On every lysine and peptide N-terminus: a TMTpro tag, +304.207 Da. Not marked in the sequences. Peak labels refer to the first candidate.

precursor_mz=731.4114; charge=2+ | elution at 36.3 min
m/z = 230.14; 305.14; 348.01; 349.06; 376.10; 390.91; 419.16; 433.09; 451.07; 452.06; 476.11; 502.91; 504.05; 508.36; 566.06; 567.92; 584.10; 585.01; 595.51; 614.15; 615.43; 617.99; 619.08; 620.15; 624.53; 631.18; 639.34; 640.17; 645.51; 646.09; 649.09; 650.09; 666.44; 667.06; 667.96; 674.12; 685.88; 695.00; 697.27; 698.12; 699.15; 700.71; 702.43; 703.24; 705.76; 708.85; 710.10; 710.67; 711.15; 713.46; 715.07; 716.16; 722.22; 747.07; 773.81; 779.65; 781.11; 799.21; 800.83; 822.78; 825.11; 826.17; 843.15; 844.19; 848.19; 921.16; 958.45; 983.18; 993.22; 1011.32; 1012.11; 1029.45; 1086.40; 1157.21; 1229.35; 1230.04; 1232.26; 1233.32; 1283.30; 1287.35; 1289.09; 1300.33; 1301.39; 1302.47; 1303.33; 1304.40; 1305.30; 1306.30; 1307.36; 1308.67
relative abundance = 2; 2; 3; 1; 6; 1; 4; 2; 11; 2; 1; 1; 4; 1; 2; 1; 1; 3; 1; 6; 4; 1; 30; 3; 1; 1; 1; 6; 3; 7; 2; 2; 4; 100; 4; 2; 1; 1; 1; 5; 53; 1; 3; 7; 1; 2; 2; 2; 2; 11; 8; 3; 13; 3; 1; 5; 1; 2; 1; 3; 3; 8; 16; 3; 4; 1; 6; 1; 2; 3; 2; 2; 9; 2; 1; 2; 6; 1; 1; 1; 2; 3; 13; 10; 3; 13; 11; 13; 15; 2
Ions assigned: 451.07 y1 +K, 614.15 y2 +Y, 715.07 y3 +T, 843.15 y4 +Q, 958.45 y5 +D, 1029.45 y6 +A, 1086.40 y7 +G, 376.10 b1 +A, 504.05 b3 +GA, 619.08 b4 +D, 747.07 b5 +Q, 848.19 b6 +T, 698.12 y3-NH3, 826.17 y4-NH3, 993.22 b7-H2O, 348.01 a1, 722.22 precursor-H2O(2+), 452.06 y1 isotope, 620.15 b4 isotope, 716.16 y3 isotope, 844.19 y4 isotope
Hits:
1. AGADQTYK [99%]
Chemical formula: C52[13C]14H106N12[15N]4O20
Calculated mass: 1460.8120 Da
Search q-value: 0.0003
Neutral mass: 1460.808 Da

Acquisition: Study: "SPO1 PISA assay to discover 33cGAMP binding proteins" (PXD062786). The sample derives from Bacillus phage SPO1. Conditions of this sample: material: phage-infected cell lysate; extract: soluble protein after heat treatment (PISA); multiplexed conditions: buffer control, 3′3′-cGAMP 200 µM, 3′3′-cGG 200 µM; heat gradient 48–58 °C. Digestion: trypsin. Instrument: Orbitrap Eclipse, CID. The fragment scans are low resolution (about ±0.5 m/z).